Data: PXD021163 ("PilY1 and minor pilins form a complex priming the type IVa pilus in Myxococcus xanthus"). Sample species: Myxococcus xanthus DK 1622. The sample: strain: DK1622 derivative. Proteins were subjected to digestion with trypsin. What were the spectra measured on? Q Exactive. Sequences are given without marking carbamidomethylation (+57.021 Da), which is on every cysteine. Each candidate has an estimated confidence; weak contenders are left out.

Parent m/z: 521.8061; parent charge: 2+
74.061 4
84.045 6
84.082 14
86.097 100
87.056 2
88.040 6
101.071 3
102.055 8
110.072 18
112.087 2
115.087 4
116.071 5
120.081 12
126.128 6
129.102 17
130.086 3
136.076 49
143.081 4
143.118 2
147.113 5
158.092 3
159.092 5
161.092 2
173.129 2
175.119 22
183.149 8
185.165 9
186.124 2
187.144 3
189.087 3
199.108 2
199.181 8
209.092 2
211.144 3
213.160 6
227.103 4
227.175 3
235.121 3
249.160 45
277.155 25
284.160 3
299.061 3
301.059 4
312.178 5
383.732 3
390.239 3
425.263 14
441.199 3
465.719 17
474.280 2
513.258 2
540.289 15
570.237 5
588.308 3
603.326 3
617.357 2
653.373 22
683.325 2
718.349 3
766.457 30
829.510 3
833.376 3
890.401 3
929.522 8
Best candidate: LYLLDLHR - very high, 99%
Chemical formula: C49H79N13O12
Calculated monoisotopic mass: 1041.5971 Da
Precursor error: +0.5 ppm
Matched intensity: 64%
Backbone bonds with an ion: 7 of 7
Taxon: Myxococcus xanthus
Measured neutral mass: 1041.598 Da
Fragment annotation: y1 = 175.119, y2 = 312.178, y3 = 425.263, y4 = 540.289, y5 = 653.373, y6 = 766.457, y6^2+ = 383.732, y7 = 929.522, b2 = 277.155, b3 = 390.239, y1-NH3 = 158.092, a2 = 249.160, internal LL-CO = 199.181, internal LL = 227.175, imm(L/I) = 86.097, imm(D) = 88.040, imm(H) = 110.072, imm(R-NH3) = 112.087, imm(Y) = 136.076